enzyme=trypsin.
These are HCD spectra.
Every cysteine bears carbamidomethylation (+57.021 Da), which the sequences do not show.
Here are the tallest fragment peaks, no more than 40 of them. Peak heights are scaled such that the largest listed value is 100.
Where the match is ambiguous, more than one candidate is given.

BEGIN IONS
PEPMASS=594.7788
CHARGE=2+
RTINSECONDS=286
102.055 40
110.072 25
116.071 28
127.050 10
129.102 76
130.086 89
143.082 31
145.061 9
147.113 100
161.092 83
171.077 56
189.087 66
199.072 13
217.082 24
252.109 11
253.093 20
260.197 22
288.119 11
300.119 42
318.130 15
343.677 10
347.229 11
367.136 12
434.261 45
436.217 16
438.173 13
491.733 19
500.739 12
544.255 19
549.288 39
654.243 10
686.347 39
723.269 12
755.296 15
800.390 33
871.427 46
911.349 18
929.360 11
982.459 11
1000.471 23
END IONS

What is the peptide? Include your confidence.
#1 TSEANHDSSLK (high, 99%)

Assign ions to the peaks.
147.113 -> y1, 260.197 -> y2, 347.229 -> y3, 434.261 -> y4, 549.288 -> y5, 686.347 -> y6, 343.677 -> y6^2+, 800.390 -> y7, 871.427 -> y8, 436.217 -> y8^2+, 1000.471 -> y9, 500.739 -> y9^2+, 544.255 -> y10^2+, 189.087 -> b2, 318.130 -> b3, 755.296 -> b7, 929.360 -> b9, 129.102 -> y1-18, 130.086 -> y1-17, 982.459 -> y9-18, 491.733 -> y9-18^2+, 171.077 -> b2-18, 300.119 -> b3-18, 911.349 -> b9-18, 161.092 -> a2, 199.072 -> internal SE-18, 217.082 -> internal SE, 252.109 -> internal NH, 253.093 -> internal HD, 288.119 -> internal SEA, 367.136 -> internal NHD, 438.173 -> internal ANHD, 102.055 -> imm(E), 110.072 -> imm(H)

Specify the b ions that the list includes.
b2, b3, b7 and b9.